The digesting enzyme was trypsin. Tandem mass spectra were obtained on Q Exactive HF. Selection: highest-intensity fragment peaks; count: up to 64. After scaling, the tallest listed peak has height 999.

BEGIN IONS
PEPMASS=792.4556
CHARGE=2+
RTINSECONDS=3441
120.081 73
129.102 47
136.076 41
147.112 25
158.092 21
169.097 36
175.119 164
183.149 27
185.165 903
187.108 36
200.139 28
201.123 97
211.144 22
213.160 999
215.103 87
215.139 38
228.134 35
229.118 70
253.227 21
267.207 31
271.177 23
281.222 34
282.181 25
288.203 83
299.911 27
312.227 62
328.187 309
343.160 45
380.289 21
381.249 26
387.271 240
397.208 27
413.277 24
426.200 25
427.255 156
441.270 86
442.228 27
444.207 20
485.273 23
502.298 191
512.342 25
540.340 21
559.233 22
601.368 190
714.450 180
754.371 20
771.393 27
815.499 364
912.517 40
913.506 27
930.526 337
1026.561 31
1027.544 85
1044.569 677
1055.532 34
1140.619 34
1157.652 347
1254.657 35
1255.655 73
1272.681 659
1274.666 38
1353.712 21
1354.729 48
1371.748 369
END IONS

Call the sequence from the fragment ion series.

The neutral mass calculated from the precursor m/z 792.4556 and charge 2+ is 1582.897 Da.

y series | from C-terminus | start H2O + H+ (19.018):
y1 175.119: +156.101 = R
y2 288.203: +113.084 = L/I
y3 387.271: +99.068 = V
y4 502.298: +115.027 = D
y5 601.368: +99.070 = V
y6 714.450: +113.082 = L/I
y7 815.499: +101.049 = T
y8 930.526: +115.027 = D
y9 1044.569: +114.043 = N
y10 1157.652: +113.083 = L/I
y11 1272.681: +115.029 = D
y12 1371.748: +99.067 = V
Difference between MH+ and the last y ion: 212.16 = tentatively L/I + V, order unknown

The b-ion series, read from the N-terminus, with a start of 1.007 (one proton):
b2 213.160: +212.153 = tentatively L/I + V, order unknown
b3 312.227: +99.067 = V
b4 427.255: +115.028 = D
b5 540.340: +113.085 = L/I

Together the steps give [gap 212.153]VDLNDTLVDVLR, with each open stretch written as its mass. I and L are not distinguished.

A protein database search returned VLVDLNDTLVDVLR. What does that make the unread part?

The gap of 212.153 is VL, calculated 212.152.
Its calculated mass is 1582.893 Da, and the precursor gives 1582.897.

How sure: 0.99
Peak assignments: y1 +R (175.119) | y2 +L (288.203) | y3 +V (387.271) | y4 +D (502.298) | y5 +V (601.368) | y6 +L (714.450) | y7 +T (815.499) | y8 +D (930.526) | y9 +N (1044.569) | y10 +L (1157.652) | y11 +D (1272.681) | y12 +V (1371.748) | b2 +VL (213.160) | b3 +V (312.227) | b4 +D (427.255) | b5 +L (540.340) | y1-NH3 (158.092) | y2-NH3 (271.177) | y4-NH3 (485.273) | y8-H2O (912.517) | y8-NH3 (913.506) | y9-H2O (1026.561) | y9-NH3 (1027.544) | y10-NH3 (1140.619) | y11-NH3 (1255.655) | y12-NH3 (1354.729) | a2 (185.165) | a5 (512.342) | VD-CO internal (187.108) | LN-CO internal (200.139) | DL-CO internal (201.123) | VD internal (215.103) | TL internal (215.139) | LN internal (228.134) | DL internal (229.118) | LVD internal (328.187) | DLN internal (343.160) | LVDL internal (441.270) | VDLN internal (442.228) | LNDT internal (444.207)